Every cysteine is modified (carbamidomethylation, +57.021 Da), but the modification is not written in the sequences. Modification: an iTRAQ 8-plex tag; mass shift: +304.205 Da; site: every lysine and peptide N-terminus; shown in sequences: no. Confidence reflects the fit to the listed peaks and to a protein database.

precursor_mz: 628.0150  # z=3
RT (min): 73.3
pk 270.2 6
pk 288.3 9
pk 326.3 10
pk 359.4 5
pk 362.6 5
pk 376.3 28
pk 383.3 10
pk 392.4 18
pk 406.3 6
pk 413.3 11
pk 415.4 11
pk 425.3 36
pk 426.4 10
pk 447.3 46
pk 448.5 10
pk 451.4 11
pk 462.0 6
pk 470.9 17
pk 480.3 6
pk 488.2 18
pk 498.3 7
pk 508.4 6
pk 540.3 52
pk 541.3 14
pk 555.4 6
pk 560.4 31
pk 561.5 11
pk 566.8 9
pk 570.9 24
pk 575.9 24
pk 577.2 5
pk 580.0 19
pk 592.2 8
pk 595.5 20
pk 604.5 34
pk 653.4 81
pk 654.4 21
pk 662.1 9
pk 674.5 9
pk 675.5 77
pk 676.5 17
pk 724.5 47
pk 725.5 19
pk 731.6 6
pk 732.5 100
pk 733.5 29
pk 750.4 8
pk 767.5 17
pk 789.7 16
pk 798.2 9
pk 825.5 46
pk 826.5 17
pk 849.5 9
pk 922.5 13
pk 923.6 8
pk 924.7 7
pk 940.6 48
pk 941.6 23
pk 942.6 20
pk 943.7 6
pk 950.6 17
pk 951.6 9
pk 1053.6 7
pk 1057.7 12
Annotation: 288.3 y2 +LR | 425.3 y3 +H | 540.3 y4 +D | 653.4 y5 +L | 724.5 y6 +A | 825.5 y7 +T | 413.3 y7²⁺ | 940.6 y8 +D | 470.9 y8²⁺ | 1053.6 y9 +L | 575.9 y10²⁺ +P | 604.5 y11²⁺ +G | 662.1 y12²⁺ +D | 376.3 b1 +A | 447.3 b2 +A | 560.4 b3 +L | 675.5 b4 +D | 732.5 b5 +G | 1057.7 b8 +PLD | 580.0 b9²⁺ +T | 798.2 b13²⁺ | 270.2 y2-H2O | 922.5 y8-H2O | 462.0 y8-H2O²⁺ | 595.5 y11-H2O²⁺ | 570.9 b9-H2O²⁺ | 426.4 y3 iso1 | 448.5 b2 iso1 | 541.3 y4 iso1 | 561.5 b3 iso1 | 654.4 y5 iso1 | 676.5 b4 iso1 | 725.5 y6 iso1 | 733.5 b5 iso1 | 826.5 y7 iso1 | 923.6 y8-H2O iso1 | 941.6 y8 iso1
Candidate: AALDGPLDTALDHLR, probability 99%
Calculated monoisotopic mass: 1881.0263 Da
Precursor mass error: -1.7 ppm
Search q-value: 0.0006
From protein: Kinesin-like protein KIF1A (Kif1a, F1M4A4)
Position in protein: 989-1003
Residues the ladder does not order: L14-R15

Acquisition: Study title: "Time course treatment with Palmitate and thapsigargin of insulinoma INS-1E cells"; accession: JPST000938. In terms of species, the sample is from Rattus rattus. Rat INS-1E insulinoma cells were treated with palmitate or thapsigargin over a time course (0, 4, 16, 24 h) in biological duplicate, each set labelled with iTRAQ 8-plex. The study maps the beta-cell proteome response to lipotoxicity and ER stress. Conditions of this sample: material: INS-1E insulinoma cells; strain: INS-1E. Proteins were proteolysed with trypsin. Spectra from LTQ Orbitrap Velos, fragmentation method CID. Fragment m/z values are accurate only to about 0.5.